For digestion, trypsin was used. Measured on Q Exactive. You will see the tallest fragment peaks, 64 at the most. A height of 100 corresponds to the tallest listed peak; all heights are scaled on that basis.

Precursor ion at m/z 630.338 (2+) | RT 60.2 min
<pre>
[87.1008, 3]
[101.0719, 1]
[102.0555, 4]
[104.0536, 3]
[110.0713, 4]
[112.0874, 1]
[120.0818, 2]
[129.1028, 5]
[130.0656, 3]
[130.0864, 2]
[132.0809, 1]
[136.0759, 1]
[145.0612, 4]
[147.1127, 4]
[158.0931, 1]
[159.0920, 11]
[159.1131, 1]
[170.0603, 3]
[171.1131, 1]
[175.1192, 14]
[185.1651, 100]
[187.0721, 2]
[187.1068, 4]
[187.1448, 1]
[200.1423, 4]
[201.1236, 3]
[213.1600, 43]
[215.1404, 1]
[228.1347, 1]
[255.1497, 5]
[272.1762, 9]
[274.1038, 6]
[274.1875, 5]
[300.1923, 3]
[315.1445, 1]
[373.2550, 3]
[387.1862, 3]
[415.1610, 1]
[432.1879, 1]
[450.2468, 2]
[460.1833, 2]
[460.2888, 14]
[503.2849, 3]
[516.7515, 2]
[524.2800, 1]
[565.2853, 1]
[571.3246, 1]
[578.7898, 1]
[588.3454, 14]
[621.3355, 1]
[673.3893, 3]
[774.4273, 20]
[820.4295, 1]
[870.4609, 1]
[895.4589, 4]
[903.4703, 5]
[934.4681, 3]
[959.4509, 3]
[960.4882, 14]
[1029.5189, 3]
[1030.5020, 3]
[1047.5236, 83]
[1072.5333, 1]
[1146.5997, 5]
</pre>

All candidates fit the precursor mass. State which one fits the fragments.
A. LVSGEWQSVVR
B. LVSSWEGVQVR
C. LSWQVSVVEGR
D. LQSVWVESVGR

Answer: A
Ion types: b and y; matched: 12 for A, 7 for B, 3 for C and 2 for D.

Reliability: 0.99
Fragment assignments: 101.0719 is immonium Q, 102.0555 is immonium E, 112.0874 is immonium R-NH3, 145.0612 is int. SG, 158.0931 is y1-NH3, 159.0920 is immonium W, 159.1131 is int. VS-CO, 175.1192 is y1, 185.1651 is a2, 187.0721 is int. GE, 187.1068 is int. VS, 213.1600 is b2, 274.1038 is int. SGE, 274.1875 is y2, 300.1923 is b3, 315.1445 is int. WQ, 373.2550 is y3, 460.1833 is int. SGEW, 460.2888 is y4, 565.2853 is y10-NH3++, 571.3246 is y5-NH3, 588.3454 is y5, 621.3355 is precursor-H2O++, 774.4273 is y6, 903.4703 is y7, 960.4882 is y8, 1029.5189 is y9-H2O, 1030.5020 is y9-NH3, 1047.5236 is y9, 1146.5997 is y10
Apparently also in the isolation window: IVLNM[Oxidation]GIGEAVK (2+, m/z 630.35): 147.1127 is y1, 503.2849 is y5, 673.3893 is y7, 820.4295 is y8, 934.4681 is y9